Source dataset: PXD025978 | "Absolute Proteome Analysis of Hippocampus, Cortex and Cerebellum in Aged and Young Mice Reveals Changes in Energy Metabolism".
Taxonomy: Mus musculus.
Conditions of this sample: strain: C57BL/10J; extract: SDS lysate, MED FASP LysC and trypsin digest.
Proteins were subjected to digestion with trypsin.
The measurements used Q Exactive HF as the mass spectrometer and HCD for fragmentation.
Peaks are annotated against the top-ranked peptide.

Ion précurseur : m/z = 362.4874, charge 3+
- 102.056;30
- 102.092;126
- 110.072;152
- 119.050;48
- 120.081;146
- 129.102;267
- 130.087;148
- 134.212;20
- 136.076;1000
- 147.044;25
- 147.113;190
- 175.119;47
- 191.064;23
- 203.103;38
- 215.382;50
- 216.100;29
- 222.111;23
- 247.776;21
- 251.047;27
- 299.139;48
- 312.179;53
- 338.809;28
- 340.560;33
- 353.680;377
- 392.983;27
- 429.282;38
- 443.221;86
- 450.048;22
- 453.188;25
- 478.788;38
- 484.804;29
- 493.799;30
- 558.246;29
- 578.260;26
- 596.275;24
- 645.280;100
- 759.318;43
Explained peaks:
136.076: Y immonium
110.072: H immonium
645.280: y5
443.221: y3
312.179: y2
299.139: a2
175.119: y1
759.318: y6
558.246: y4
453.188: y7-NH3 2+
222.111: y3 2+
Top hit: YYNSDMHR (prob. 99%)
Modified residues: none
Calculated monoisotopic mass: 1084.4396 Da
Matched intensity: 46%
From protein: Spermidine synthase (Srm, Q64674)
Location: 278-285
Observed mass: 1084.440 Da